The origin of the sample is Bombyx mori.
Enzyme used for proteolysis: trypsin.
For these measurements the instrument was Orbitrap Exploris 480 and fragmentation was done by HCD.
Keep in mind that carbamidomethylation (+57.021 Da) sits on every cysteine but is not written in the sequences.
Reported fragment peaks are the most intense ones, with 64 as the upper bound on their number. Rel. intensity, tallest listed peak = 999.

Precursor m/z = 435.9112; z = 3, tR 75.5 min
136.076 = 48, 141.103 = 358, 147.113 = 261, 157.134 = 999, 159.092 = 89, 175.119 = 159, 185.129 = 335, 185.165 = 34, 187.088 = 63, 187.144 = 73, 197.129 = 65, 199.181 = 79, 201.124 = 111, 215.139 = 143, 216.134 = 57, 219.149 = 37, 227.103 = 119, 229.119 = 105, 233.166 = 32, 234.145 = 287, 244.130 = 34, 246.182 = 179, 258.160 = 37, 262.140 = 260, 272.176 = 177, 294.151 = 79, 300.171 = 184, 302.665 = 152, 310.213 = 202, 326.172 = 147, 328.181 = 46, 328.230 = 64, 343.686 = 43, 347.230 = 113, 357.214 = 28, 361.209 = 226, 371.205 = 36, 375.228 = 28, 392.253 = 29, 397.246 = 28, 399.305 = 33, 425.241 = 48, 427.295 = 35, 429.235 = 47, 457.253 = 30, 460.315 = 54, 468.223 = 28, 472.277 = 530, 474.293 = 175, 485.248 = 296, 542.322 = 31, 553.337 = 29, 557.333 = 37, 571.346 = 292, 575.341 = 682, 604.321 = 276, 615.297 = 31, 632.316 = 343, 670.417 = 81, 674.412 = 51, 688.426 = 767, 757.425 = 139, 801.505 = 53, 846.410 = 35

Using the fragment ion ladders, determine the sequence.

Taking the precursor at m/z 435.9112 with its charge of 3+, we get a neutral mass of 1304.712 Da.

For the y series, read from the C-terminus and start from water plus a proton (19.018):
y1 147.113: +128.095 = K
y2 234.145: +87.032 = S
y3 347.230: +113.085 = L/I
y4 460.315: +113.085 = L/I
y5 575.341: +115.026 = D
y6 674.412: +99.071 = V
Remaining mass between the last y ion and MH+: 631.31 = residues left unassigned

b ladder, read from the N-terminal end, beginning with a proton (1.007):
b 371.205: +370.198 = residues left unassigned
b 485.248: +114.043 = N
b 632.316: +147.068 = F
b 846.410: +214.094 = tentatively D + V, order unknown

Together the steps give [370.198 Da]NFVDLLSK, with each open stretch written as its mass. Mass does not tell L from I, so L stands for either.

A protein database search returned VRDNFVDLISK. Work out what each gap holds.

VRD weighs 370.196, for the gap of 370.198.
Total: 1304.709 Da calculated, 1304.712 Da from the precursor.

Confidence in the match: 0.99
Interpreted peaks: 147.113 (y1), 216.134 (y2-18), 234.145 (y2), 347.230 (y3), 371.205 (b3), 429.235 (internal DLIS), 457.253 (a4), 460.315 (y4), 468.223 (b4-17), 485.248 (b4), 557.333 (y5-18), 575.341 (y5), 604.321 (a5), 632.316 (b5), 674.412 (y6), 846.410 (b7)
Likely interfering peptide: ALLTLVDK [z=2] - 185.129 (b2), 262.140 (y2), 361.209 (y3), 474.293 (y4), 688.426 (y6), 801.505 (y7)